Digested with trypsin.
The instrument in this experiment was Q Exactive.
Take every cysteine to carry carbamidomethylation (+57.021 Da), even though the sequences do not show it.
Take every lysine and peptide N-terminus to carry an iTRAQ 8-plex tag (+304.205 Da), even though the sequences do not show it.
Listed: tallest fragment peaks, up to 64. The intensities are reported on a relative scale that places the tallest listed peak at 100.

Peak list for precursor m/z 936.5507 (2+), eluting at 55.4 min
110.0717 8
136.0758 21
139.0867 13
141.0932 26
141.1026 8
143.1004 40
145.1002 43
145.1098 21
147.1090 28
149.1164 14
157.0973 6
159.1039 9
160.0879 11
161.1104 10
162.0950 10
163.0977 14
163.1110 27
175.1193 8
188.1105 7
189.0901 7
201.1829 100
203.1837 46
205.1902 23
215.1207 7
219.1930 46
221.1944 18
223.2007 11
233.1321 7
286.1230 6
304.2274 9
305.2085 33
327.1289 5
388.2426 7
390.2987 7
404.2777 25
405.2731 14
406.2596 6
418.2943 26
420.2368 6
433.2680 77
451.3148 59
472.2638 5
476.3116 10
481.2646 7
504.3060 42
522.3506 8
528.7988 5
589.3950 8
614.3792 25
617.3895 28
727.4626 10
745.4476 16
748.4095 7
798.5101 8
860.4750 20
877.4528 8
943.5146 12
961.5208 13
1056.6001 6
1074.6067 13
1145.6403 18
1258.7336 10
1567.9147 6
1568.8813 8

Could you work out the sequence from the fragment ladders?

The precursor ion (m/z 936.5507, charge 2+) has a neutral mass of 1871.087 Da.

y series, read from the C-terminus, beginning at water plus a proton (19.018):
y1 451.3148: +432.2970 = K(+304.21)
y2 614.3792: +163.0644 = Y
y3 727.4626: +113.0834 = L/I
What remains between the final y ion and the whole peptide (MH+)? 1144.63 = a gap that this step does not resolve

Reading the b ions from the N-terminus, with a proton (1.007) as the start:
b1 433.2680: +432.2607 = Q with the terminal +304.21
b2 504.3060: +71.0380 = A
b3 617.3895: +113.0835 = L/I
b4 745.4476: +128.0581 = Q
b5 860.4750: +115.0274 = D
b6 961.5208: +101.0458 = T
b7 1074.6067: +113.0859 = L/I
b8 1145.6403: +71.0336 = A
b9 1258.7336: +113.0933 = L/I
Step from the last b ion to MH+ less water: 595.35 = a gap, perhaps K(+304.21) + Y

The match is QALQDTLALYK (calculated mass 1871.098 Da). The ladders do not distinguish L from I.

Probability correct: 99%
Interpreted peaks:
* 136.0758 = immonium Y
* 305.2085 = tag ion
* 405.2731 = a1
* 433.2680 = b1
* 451.3148 = y1
* 476.3116 = a2
* 504.3060 = b2
* 589.3950 = a3
* 614.3792 = y2
* 617.3895 = b3
* 727.4626 = y3
* 745.4476 = b4
* 860.4750 = b5
* 943.5146 = b6-H2O
* 961.5208 = b6
* 1056.6001 = b7-H2O
* 1074.6067 = b7
* 1145.6403 = b8
* 1258.7336 = b9